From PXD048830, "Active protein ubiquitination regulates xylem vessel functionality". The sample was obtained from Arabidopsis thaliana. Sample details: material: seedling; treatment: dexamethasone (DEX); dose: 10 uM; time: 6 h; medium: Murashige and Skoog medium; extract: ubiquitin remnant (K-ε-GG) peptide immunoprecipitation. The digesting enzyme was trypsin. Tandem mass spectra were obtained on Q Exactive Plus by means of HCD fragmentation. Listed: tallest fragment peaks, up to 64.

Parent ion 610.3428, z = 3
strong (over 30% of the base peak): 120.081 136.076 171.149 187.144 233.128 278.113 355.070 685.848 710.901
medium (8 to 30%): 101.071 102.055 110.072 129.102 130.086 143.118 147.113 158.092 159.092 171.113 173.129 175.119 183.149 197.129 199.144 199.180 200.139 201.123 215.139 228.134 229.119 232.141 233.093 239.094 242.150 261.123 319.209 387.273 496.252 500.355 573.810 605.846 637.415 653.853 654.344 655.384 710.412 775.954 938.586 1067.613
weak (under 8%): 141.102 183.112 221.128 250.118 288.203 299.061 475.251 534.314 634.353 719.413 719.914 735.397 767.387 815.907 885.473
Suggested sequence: YDIQK[+114.0429]ESTLHLVLR, strong, 90%
Precursor mass error: +12.2 ppm
Explained intensity: 33%
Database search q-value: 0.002
Termini: one end was not made by the enzyme
Order not shown by the fragments: Y1-D2, S7-L9
Ion assignments: [(101.071, "Imm-Q"), (102.055, "Imm-E"), (110.072, "Imm-H"), (136.076, "Imm-Y"), (158.092, "y_1-NH3"), (175.119, "y_1"), (288.203, "y_2"), (319.209, "y_5 2+"), (387.273, "y_3"), (500.355, "y_4"), (534.314, "y_9 2+"), (637.415, "y_5"), (655.384, "y_10 2+"), (710.412, "y_11-H2O 2+"), (710.901, "y_11-NH3 2+"), (719.413, "y_11 2+"), (719.914, "y_11 2+ M+1"), (775.954, "y_12 2+"), (938.586, "y_8"), (1067.613, "y_9")]